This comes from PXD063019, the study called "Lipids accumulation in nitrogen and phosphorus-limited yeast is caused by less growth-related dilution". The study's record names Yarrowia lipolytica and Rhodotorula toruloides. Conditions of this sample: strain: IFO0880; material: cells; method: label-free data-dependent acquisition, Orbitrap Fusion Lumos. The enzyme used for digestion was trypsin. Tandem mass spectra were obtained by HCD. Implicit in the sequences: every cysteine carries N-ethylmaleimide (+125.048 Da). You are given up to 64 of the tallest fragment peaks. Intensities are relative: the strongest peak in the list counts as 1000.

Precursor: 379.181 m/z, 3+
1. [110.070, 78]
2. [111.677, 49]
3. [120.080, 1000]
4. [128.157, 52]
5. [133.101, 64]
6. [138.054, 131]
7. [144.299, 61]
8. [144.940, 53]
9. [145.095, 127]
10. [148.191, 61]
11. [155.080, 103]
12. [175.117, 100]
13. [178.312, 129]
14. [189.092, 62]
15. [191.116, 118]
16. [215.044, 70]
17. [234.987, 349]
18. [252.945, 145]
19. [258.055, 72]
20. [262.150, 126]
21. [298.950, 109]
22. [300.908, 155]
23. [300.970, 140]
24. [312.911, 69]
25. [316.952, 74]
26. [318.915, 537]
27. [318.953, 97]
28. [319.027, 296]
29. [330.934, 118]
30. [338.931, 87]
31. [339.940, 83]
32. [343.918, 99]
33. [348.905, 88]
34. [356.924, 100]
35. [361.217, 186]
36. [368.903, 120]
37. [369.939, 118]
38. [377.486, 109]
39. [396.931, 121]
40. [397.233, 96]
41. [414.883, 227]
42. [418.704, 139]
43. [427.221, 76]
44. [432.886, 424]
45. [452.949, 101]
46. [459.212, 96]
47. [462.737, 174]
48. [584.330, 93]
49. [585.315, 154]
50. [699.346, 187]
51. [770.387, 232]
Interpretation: FAM[+15.9949]ANSHVSR, secure, 99%
Intensity explained: 30% | Backbone bonds with an ion: 7 of 9 | Precursor neutral mass: 1134.521 Da | Order taken from the database: F1-A2, S6-H7
Identified fragments: y1 175.117; y2 262.150; y3 361.217; y5 585.315; y6 699.346; y7 770.387; y8 2+ 459.212; a2 191.116; immonium H 110.070; immonium F 120.080